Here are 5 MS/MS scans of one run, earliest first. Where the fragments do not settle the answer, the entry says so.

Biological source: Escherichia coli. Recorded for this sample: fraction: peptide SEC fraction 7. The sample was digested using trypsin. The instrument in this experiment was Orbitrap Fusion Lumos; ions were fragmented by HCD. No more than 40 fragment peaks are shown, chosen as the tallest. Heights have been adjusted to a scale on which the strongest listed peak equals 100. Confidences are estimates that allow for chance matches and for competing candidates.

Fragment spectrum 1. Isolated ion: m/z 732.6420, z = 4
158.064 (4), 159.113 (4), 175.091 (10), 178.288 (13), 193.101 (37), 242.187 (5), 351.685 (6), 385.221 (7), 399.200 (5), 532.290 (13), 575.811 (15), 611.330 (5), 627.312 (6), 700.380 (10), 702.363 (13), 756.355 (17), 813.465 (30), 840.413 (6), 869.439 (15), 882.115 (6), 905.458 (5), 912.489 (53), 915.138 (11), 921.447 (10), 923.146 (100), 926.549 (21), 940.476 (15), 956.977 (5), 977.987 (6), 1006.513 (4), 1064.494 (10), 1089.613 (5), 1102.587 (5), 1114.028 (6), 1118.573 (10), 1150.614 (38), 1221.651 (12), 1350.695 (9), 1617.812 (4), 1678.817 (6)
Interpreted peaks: -
Candidate: no confident match

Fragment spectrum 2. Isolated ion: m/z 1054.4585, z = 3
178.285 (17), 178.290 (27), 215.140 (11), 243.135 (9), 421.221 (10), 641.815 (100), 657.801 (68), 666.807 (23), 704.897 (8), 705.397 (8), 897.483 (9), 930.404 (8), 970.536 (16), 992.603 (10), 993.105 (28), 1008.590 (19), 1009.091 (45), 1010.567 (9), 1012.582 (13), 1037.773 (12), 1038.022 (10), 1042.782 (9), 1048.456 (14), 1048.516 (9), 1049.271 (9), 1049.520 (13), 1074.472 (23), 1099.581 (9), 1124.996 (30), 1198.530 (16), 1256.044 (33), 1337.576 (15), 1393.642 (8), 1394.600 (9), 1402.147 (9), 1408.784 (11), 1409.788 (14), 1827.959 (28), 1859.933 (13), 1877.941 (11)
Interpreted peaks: -
Candidate: no reliable match

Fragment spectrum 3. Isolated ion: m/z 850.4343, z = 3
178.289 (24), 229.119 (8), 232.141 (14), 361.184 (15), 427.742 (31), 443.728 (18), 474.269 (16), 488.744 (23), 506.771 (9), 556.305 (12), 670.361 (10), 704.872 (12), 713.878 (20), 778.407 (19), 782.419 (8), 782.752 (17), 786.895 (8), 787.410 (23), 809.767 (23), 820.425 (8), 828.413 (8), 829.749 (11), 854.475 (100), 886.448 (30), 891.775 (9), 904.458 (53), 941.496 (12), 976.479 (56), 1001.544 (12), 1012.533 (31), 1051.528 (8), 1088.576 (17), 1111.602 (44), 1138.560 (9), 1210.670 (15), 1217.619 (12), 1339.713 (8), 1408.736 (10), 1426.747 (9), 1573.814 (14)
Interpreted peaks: -
Candidate: no reliable match

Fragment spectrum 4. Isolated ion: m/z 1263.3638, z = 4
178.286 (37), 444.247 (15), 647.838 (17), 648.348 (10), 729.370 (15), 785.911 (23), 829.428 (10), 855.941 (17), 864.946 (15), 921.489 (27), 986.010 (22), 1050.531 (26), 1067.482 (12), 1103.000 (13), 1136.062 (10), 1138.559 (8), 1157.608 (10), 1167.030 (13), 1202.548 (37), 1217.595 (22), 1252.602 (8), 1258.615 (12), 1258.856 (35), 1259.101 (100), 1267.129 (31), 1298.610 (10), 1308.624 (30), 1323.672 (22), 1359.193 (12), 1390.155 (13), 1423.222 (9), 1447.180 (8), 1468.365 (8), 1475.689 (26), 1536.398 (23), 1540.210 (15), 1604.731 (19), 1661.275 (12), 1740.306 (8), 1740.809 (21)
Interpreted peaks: -
Candidate: unidentified

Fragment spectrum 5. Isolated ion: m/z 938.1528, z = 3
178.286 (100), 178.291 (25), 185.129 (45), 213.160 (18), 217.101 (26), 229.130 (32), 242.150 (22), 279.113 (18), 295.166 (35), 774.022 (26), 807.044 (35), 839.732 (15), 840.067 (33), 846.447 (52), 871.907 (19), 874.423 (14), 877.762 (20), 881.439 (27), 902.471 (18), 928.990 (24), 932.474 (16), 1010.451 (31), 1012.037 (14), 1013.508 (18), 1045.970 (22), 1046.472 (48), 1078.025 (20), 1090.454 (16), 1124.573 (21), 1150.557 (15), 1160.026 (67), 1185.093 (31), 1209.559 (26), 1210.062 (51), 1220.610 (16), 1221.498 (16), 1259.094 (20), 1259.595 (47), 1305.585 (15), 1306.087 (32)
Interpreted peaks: 1124.573: y9, 1012.037: y18(2+), 932.474: prec-NH3(3+)
Candidate: WPTEYLPGIFNASLVDEVLDIHQR
Match probability: 55%
Close rivals: none of these (45%)